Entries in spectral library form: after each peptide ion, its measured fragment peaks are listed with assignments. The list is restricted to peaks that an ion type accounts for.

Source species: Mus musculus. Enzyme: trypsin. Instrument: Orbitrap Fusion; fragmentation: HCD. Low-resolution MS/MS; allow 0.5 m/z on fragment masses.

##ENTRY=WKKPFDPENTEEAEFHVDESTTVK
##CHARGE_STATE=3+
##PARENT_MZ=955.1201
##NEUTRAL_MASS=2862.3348
m/z  int  assignment
129.1  41  y1-H2O
159.0  23  imm. W
298.2  36  b2-NH3
315.2  31  b2
443.2  17  b3
508.4  12  y9++
517.2  8  y5-H2O
664.4  8  y6
751.5  9  b12++
779.3  10  y7
802.4  19  b6
850.5  40  y22+++
851.2  23  b14++
878.5  22  y8
1015.6  15  y9
1031.8  75  y18++
1162.5  22  y10 or y20++
1165.3  13  b19++
1211.4  100  y21++
1275.3  29  y22++
1300.9  7  b22-H2O++
1310.1  6  b22++
1359.5  7  b23++
1362.7  9  y12
//
Conf.: secure

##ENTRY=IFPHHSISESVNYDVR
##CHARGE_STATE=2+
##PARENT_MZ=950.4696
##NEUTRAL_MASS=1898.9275
m/z  int  assignment
175.1  9  y1
233.2  6  a2
261.2  6  b2
274.2  44  y2
372.2  9  y3-NH3
467.2  4  a4
495.3  7  b4
604.3  5  a5
632.4  9  b5
703.6  28  y12++
772.2  22  y13++
811.6  15  y14-H2O++
820.7  100  y14++
852.5  8  y7
894.2  13  y15++
941.8  19  p-H2O++
1068.5  21  y9
1069.6  8  y9 M+1
1181.6  13  y10
1182.7  6  y10 M+1
1251.6  3  y11-NH3
1268.7  33  y11
1269.7  25  y11 M+1
1405.7  18  y12
1406.7  15  y12 M+1
//
Conf.: secure